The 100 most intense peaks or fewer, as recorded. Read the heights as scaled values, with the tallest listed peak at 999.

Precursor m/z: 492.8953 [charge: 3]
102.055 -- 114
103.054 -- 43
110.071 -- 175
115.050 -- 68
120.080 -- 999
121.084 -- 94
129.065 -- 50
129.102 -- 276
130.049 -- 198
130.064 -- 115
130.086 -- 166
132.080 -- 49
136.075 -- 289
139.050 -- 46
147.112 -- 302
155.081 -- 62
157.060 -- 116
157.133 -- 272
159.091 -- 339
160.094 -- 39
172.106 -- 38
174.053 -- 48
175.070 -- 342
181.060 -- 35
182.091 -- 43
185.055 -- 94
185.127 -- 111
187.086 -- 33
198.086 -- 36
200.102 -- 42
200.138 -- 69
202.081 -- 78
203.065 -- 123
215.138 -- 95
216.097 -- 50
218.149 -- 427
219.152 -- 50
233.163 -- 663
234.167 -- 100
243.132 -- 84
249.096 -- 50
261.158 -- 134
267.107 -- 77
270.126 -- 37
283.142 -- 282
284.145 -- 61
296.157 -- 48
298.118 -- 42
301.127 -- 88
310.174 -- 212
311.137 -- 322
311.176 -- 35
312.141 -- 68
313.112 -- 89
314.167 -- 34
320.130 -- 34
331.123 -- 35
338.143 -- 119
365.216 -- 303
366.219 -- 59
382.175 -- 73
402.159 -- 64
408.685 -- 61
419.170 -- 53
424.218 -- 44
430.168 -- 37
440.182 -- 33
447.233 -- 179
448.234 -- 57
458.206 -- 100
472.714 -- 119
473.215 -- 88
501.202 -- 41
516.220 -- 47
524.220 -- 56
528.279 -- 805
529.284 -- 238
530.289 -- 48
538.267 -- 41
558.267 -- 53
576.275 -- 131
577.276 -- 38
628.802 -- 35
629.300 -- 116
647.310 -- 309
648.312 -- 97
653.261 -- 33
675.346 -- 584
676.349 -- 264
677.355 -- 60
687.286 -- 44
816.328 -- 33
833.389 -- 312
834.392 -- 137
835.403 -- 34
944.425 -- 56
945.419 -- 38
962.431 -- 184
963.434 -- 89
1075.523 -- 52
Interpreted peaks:
ion	m/z
y1+ +K	147.112
y2+ +Y	310.174
y3+ +H	447.233
y4+ +E	576.275
y5+ +A	647.310
y6+ +W	833.389
y7+ +E	962.431
y8+ +L	1075.523
y8++	538.267
b2+ +DS	203.065
b3+ +Q	331.123
b4+ +A	402.159
y1-H2O+	129.102
y1-NH3+	130.086
y4-H2O+	558.267
y5-H2O+	629.300
y6-NH3++	408.685
y7-H2O+	944.425
y7-H2O++	472.714
y10-H2O++	628.802
b2-H2O+	185.055
b3-H2O+	313.112
a2+	175.070
internal ALE-H2O	296.157
internal ALE	314.167
internal AEH	338.143
internal EHY	430.168
internal WAEH	524.220
imm(E)	102.055
imm(H)	110.071
imm(Y)	136.075
imm(W)	159.091
imm(W) isotope	160.094
y2+ isotope	311.176
y3+ isotope	448.234
y7-H2O++ isotope	473.215
y4+ isotope	577.276
y5+ isotope	648.312
y6+ isotope	834.392
y6+ 2nd isotope	835.403
y7+ isotope	963.434
Sequences that fit:
- DSQALEWAEHYK | very high, 99%
PTMs: none; Molecular formula: C66H93N17O22; Theoretical neutral mass: 1475.6681 Da; Bonds covered: 10 of 11; Source protein: Larval serum protein 2 (Lsp2, Q24388); Measured neutral mass: 1475.664 Da; Order taken from the database: D1-S2

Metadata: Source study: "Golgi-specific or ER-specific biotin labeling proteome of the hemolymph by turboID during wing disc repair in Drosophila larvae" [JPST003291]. organism=Drosophila melanogaster. Sample details: material: larval hemolymph; genotype: fat body Mgat2-V5-TurboID (Golgi-targeted); treatment: wing disc ablation. The proteins were cleaved with trypsin. Instrument: Q Exactive (fragmentation by HCD).